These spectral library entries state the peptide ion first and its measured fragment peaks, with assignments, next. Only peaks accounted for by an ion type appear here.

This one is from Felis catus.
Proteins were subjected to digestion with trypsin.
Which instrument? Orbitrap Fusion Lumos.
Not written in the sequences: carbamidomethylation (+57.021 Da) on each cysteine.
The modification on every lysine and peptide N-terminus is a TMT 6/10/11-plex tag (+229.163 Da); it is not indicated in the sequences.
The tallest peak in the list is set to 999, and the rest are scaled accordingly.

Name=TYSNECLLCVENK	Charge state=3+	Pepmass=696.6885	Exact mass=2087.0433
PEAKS
> {102.055, 91} "E immonium"
> {133.043, 329} "C(cam) immonium"
> {136.075, 153} "Y immonium"
> {230.170, 999} "tag ion"
> {232.111, 197} "internal CV-CO"
> {260.106, 99} "internal CV"
> {274.121, 99} "internal CL"
> {331.217, 100} "b1"
> {376.276, 562} "y1"
> {490.319, 627} "y2"
> {494.282, 175} "b2"
> {581.314, 104} "b3"
> {601.354, 148} "y3-H2O"
> {602.332, 88} "y3-NH3"
> {619.363, 956} "y3"
> {701.406, 71} "y4-NH3"
> {718.431, 547} "y4"
> {824.401, 550} "b5"
> {861.439, 85} "y5-NH3"
> {878.462, 713} "y5"
> {956.433, 208} "a6"
> {984.431, 887} "b6"
> {991.546, 180} "y6"
> {1069.526, 200} "a7"
> {1097.517, 487} "b7"
> {1210.601, 232} "b8"
Certainty: confident

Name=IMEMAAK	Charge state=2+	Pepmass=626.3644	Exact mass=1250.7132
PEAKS
> {102.055, 32} "E immonium"
> {230.169, 999} "tag ion"
> {315.258, 280} "a1"
> {343.253, 445} "b1"
> {376.274, 470} "y1"
> {430.285, 60} "y2-NH3"
> {447.311, 250} "y2"
> {474.294, 131} "b2"
> {518.348, 217} "y3"
> {575.343, 63} "a3"
> {603.335, 377} "b3"
> {617.358, 78} "prec-H2O 2+"
> {649.388, 216} "y4"
> {706.377, 55} "a4"
> {734.374, 282} "b4"
> {778.431, 197} "y5"
> {805.410, 320} "b5"
> {876.449, 162} "b6"
> {909.469, 633} "y6"
Certainty: confident

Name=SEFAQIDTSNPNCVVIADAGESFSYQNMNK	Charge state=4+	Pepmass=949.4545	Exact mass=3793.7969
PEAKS
> {101.070, 147} "Q immonium"
> {120.080, 707} "F immonium"
> {136.075, 427} "Y immonium"
> {187.071, 152} "internal AD"
> {207.112, 263} "internal SF-CO"
> {212.102, 308} "internal NP"
> {230.169, 999} "tag ion"
> {235.107, 188} "internal SF"
> {357.176, 145} "internal QID"
> {372.133, 309} "internal PNC"
> {376.275, 556} "y1"
> {446.245, 196} "b2"
> {471.201, 226} "internal PNCV"
> {490.319, 621} "y2"
> {570.269, 203} "internal PNCVV"
> {593.314, 398} "b3"
> {621.357, 344} "y3"
> {636.356, 168} "a4"
> {664.350, 568} "b4"
> {735.401, 630} "y4"
> {792.407, 921} "b5"
> {846.433, 144} "y5-NH3"
> {863.458, 481} "y5"
> {905.492, 420} "b6"
> {1020.518, 516} "b7"
> {1026.518, 179} "y6"
> {1113.552, 327} "y7"
> {1121.557, 213} "b8"
> {1322.634, 617} "b10"
Certainty: confident

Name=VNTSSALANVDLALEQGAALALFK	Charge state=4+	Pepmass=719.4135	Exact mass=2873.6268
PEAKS
> {101.070, 44} "Q immonium"
> {120.080, 156} "F immonium"
> {157.133, 77} "internal AL-CO"
> {185.128, 123} "internal AL"
> {186.087, 85} "internal AN"
> {214.118, 50} "internal NV"
> {229.118, 61} "internal DL"
> {230.170, 212} "tag ion"
> {243.133, 53} "internal LE"
> {300.154, 77} "internal DLA"
> {329.145, 67} "internal NVD"
> {329.237, 74} "b1"
> {376.275, 663} "y1"
> {400.182, 50} "internal ANVD"
> {443.280, 50} "b2"
> {523.343, 999} "y2"
> {631.360, 82} "b4"
> {636.427, 644} "y3"
> {700.381, 245} "b5-H2O"
> {707.464, 670} "y4"
> {771.417, 64} "b6-H2O"
> {789.429, 997} "b6"
> {820.548, 187} "y5"
> {891.584, 136} "y6"
> {902.512, 429} "b7"
> {973.549, 306} "b8"
> {1019.643, 148} "y8"
> {1087.593, 182} "b9"
> {1147.700, 54} "y9"
> {1186.663, 58} "b10"
> {1284.659, 55} "b11-NH3"
> {1301.684, 88} "b11"
Certainty: confident